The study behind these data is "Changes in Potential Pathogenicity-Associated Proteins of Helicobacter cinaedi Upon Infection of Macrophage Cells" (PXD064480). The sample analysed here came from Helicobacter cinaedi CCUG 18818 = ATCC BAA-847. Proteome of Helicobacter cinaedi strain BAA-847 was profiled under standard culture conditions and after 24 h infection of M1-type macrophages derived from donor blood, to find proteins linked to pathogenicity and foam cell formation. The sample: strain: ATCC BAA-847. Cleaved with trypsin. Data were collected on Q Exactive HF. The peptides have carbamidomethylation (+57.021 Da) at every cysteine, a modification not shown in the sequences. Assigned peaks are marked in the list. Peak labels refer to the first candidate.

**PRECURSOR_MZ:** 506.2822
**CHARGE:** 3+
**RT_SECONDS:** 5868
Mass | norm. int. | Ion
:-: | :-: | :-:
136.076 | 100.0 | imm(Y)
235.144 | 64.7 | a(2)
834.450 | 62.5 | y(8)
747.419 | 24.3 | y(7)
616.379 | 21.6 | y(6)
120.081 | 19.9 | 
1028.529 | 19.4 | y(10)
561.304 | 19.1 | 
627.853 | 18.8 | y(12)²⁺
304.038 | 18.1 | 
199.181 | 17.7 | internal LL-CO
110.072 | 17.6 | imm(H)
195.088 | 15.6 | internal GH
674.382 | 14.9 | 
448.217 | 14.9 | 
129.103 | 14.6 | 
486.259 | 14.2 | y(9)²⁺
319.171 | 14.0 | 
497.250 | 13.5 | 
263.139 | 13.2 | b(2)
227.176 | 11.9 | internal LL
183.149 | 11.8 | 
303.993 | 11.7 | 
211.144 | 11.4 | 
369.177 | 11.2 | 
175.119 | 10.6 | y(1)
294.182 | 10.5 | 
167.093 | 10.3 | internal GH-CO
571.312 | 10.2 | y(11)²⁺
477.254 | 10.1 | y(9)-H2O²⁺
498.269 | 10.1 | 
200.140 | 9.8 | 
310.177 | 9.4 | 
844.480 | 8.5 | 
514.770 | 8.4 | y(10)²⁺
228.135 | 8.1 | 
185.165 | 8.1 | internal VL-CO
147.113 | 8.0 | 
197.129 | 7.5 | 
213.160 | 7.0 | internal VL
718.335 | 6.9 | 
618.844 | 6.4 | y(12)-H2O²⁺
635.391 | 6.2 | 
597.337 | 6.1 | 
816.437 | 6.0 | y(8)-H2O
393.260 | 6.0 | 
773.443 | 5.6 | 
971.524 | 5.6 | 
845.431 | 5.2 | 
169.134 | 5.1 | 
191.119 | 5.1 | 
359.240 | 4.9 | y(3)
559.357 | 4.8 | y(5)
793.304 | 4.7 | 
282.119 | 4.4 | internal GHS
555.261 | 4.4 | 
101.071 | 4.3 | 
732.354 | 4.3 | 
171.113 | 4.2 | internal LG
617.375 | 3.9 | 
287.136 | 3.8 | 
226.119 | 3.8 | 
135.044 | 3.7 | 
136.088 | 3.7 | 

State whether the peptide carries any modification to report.
No modification to report.

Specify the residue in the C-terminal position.
Arginine, i.e. R.

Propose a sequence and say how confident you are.
YVLLGHSMGSLLAR 99%